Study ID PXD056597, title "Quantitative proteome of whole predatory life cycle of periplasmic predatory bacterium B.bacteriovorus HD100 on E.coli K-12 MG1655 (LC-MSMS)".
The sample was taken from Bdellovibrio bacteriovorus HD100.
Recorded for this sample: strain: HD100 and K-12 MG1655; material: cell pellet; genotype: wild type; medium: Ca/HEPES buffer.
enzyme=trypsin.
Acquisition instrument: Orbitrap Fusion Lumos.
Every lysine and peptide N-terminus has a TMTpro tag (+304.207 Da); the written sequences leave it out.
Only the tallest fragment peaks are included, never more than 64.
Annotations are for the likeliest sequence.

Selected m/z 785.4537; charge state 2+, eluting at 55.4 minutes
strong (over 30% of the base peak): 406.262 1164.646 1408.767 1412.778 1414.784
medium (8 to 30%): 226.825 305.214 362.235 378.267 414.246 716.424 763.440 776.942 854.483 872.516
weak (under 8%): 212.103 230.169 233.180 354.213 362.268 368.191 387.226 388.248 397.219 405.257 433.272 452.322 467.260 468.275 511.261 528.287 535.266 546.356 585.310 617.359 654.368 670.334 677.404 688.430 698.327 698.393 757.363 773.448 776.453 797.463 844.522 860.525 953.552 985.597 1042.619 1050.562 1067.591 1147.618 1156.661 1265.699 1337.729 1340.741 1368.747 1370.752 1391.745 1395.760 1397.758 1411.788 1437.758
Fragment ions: 414.246 y4, 528.287 y5, 585.310 y6, 698.393 y7, 797.463 y8, 854.483 y9, 953.552 y10, 1067.591 y11, 1164.646 y12, 406.262 b1, 617.359 b3, 716.424 b4, 773.448 b5, 872.516 b6, 985.597 b7, 1042.619 b8, 1156.661 b9, 397.219 y4-17, 511.261 y5-17, 1050.562 y11-17, 1147.618 y12-17, 378.267 a1, 688.430 a4, 844.522 a6, 776.453 prec-18^2, 776.942 prec-17^2, 212.103 internal PN, 368.191 internal PNVG, 467.260 internal PNVGV, 305.214 cleaved tag
Candidates:
1) TPNVGVIGNPAAR: 99%
Mods: only the fixed ones
Molecular formula: C62[13C]7H117N19[15N]2O20
Calculated mass: 1568.8959 Da
Precursor mass error: -2.0 ppm
Bonds covered: 9 of 12
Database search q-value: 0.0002